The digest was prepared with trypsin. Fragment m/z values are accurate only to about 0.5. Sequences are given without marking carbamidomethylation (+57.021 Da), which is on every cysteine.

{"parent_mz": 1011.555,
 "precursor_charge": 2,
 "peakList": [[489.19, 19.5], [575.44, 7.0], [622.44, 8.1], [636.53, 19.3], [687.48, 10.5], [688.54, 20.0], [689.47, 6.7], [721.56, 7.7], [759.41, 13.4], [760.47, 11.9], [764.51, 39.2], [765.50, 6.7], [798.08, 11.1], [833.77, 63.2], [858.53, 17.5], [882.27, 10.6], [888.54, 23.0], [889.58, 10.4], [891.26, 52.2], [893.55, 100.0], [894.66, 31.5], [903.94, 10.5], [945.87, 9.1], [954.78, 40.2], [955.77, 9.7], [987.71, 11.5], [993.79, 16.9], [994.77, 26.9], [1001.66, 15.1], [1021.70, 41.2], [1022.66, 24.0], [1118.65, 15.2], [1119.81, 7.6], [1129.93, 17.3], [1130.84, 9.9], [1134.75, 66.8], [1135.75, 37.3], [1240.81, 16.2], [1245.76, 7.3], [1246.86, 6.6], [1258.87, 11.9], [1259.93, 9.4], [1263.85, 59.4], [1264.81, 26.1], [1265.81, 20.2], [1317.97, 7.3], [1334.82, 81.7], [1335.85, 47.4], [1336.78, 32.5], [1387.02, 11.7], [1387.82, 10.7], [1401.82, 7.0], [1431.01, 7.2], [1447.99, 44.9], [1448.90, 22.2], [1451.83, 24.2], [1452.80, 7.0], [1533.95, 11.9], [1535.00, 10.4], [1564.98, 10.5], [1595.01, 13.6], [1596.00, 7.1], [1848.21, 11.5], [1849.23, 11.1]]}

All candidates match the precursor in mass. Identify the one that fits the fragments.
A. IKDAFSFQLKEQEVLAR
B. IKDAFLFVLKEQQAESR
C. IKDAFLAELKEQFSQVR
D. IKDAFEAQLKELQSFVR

C, which is IKDAFLAELKEQFSQVR. For the b and y ions, the match counts are 10 for A, 10 for B, 24 for C and 12 for D.

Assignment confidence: very high, 99%
Peak identities:
b5	575.44
y5	636.53
b6	688.54
b6 13C	689.47
b7	759.41
y6	764.51
y6 13C	765.50
y13 2+	798.08
y14 2+	833.77
y15-H2O 2+	882.27
b8	888.54
b8 13C	889.58
y15 2+	891.26
y7	893.55
y7 13C	894.66
b9	1001.66
y8	1021.70
y8 13C	1022.66
y9	1134.75
y9 13C	1135.75
b11-H2O	1240.81
y10-H2O	1245.76
y10-H2O 13C	1246.86
b11	1258.87
b11 13C	1259.93
y10	1263.85
y10 13C	1264.81
y11-NH3	1317.97
y11	1334.82
y11 13C	1335.85
y12-NH3	1431.01
y12	1447.99
y12 13C	1448.90
b13	1533.95
b13 13C	1535.00
y13	1595.01
y13 13C	1596.00
b16	1848.21
b16 13C	1849.23